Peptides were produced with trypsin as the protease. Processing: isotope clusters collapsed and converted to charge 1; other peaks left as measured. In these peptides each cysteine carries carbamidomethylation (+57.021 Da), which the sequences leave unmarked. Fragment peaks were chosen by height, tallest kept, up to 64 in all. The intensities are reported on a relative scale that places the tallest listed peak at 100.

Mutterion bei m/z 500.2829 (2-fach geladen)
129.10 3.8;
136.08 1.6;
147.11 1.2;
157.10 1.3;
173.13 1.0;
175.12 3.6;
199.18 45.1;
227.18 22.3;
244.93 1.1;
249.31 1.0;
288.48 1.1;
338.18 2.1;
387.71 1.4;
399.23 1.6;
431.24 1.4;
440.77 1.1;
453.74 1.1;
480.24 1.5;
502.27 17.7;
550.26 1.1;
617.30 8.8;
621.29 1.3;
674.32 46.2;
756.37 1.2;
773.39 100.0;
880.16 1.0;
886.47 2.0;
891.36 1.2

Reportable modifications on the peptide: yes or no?
No.

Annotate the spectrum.
175.12 (y1 +R), 431.24 (y3 +QQ), 502.27 (y4 +A), 617.30 (y5 +D), 674.32 (y6 +G), 773.39 (y7 +V), 886.47 (y8 +I), 227.18 (b2 +LI), 756.37 (y7-NH3), 199.18 (a2), 129.10 (internal-VG-CO), 157.10 (internal-VG)

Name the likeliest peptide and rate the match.
#1 LIVGDAQQR: almost certain, 99%

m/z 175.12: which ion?
m/z 175.12 is identified as y1, representing the last residue (R), charge 1+.

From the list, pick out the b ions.
b2.

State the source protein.
SFRICE_009892 (SFRICE_009892, A0A2H1X2Y0, Spodoptera frugiperda), residues 210 to 218; the same sequence is also encoded elsewhere (other genes: 2).

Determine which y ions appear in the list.
y1, y3, y4, y5, y6, y7 and y8.